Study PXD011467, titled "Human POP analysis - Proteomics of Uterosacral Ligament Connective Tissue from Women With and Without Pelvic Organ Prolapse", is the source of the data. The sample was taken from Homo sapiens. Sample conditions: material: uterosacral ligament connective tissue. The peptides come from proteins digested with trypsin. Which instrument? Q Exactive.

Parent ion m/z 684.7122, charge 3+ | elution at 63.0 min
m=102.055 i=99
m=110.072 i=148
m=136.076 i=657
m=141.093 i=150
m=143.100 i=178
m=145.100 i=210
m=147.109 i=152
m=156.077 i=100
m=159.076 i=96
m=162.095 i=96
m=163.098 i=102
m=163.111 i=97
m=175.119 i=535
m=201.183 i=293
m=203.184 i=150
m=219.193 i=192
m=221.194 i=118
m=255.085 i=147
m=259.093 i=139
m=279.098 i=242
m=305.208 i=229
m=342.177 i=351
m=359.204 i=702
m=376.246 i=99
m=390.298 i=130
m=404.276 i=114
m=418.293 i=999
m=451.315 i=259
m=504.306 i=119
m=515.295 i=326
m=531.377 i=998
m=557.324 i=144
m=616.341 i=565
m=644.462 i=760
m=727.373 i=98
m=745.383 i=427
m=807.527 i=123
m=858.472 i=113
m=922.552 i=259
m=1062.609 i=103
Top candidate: (itraq8)-LLIYDASNLETGVPSR (prob. 99%)
PTMs: an iTRAQ 8-plex tag on the N-terminus; Chemical formula: C84[13C]7H150N23[15N]O29; Error: -2.8 ppm; Intensity explained: 70%; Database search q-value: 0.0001; Protein match: Immunoglobulin kappa variable 1-33 (IGKV1-33, P01594); Residues: 68-83; Species: Homo sapiens; Observed mass: 2051.115 Da
Marked peaks: 102.055 = imm(E); 136.076 = imm(Y); 159.076 = int(AS); 175.119 = y1; 279.098 = int(YD); 342.177 = y3-NH3; 359.204 = y3; 390.298 = a1; 418.293 = b1; 515.295 = y5; 531.377 = b2; 616.341 = y6; 644.462 = b3; 727.373 = y7-H2O; 745.383 = y7; 807.527 = b4; 858.472 = y8; 922.552 = b5; 1062.609 = b7-H2O